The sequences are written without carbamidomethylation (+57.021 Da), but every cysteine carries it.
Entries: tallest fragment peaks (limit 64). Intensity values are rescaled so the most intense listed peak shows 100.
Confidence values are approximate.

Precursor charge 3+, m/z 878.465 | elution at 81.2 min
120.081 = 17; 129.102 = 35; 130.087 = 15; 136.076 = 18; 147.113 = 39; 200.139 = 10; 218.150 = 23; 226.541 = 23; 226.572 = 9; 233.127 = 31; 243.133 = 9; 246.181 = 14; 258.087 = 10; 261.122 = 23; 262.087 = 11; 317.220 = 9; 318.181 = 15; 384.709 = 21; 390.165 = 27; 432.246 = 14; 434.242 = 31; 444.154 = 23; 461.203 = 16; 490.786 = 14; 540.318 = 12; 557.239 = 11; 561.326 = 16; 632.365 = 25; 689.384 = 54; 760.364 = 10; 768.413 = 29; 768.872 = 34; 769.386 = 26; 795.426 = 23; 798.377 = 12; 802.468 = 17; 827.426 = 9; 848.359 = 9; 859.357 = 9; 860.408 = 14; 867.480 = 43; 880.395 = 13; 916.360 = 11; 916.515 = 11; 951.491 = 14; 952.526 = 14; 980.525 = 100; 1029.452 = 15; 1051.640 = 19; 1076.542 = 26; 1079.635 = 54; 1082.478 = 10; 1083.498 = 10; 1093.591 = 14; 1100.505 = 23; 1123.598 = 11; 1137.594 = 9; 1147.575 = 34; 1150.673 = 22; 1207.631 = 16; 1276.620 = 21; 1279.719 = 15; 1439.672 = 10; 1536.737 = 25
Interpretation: RLANAQNVLVAEM[Oxidation]NLGQYASEVVK (0.99)
Theoretical neutral mass: 2632.3643 Da
Bond coverage: 13 of 23
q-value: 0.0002
Source protein: 2-oxoacid:ferredoxin oxidoreductase, alpha subunit (Ferpe_1631, H9UDU7)
Position in protein: 328-351
Taxon: Fervidobacterium pennivorans
Order taken from the database: R1-N7, L15-Q17, S20-V22
Peak labels:
mz,ion
147.11,y1 +K
246.18,y2 +V
561.33,y5 +SEV
632.37,y6 +A
795.43,y7 +Y
1093.59,y10 +LGQ
1207.63,y11 +N
768.41,b7
384.71,b7++
867.48,b8 +V
434.24,b8++
490.79,b9++ +L
1079.64,b10 +V
540.32,b10++
1150.67,b11 +A
1279.72,b12 +E
129.10,y1-H2O
130.09,y1-NH3
1536.74,y14-H2O
768.87,y14-H2O++
1051.64,a10
136.08,imm Y

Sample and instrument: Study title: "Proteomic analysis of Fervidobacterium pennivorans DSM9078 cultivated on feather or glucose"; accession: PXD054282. The biological material was derived from Fervidobacterium pennivorans DSM 9078. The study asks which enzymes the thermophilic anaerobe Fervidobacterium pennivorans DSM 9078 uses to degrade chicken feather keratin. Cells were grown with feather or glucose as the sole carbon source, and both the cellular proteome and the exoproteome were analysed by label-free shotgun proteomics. Sample conditions: strain: DSM 9078; genome: CP003260. Enzyme: trypsin. The experiment used Orbitrap Exploris 480 as its mass spectrometer.